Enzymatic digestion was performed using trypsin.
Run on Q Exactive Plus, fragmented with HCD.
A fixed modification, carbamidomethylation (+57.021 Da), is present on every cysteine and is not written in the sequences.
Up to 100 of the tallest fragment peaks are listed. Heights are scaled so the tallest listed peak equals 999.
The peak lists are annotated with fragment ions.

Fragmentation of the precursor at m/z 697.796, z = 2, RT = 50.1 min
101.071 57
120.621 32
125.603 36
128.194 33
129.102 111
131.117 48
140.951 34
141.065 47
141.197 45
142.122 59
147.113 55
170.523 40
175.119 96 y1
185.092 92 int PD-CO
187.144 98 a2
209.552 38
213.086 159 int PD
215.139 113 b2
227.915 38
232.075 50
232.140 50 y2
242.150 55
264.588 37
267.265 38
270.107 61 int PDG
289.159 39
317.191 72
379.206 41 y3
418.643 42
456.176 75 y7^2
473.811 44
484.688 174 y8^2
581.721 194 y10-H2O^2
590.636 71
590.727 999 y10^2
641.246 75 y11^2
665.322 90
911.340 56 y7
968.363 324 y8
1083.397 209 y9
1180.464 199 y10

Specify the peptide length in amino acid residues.
It has 12 residues.

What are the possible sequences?
LTPDGPDCCFGR, probability 99%

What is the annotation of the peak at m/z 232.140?
The signal at m/z 232.140 is annotated y2: the last 2 residues (GR), charge 1+.

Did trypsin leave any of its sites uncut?
The peptide contains none.

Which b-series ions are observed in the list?
b2.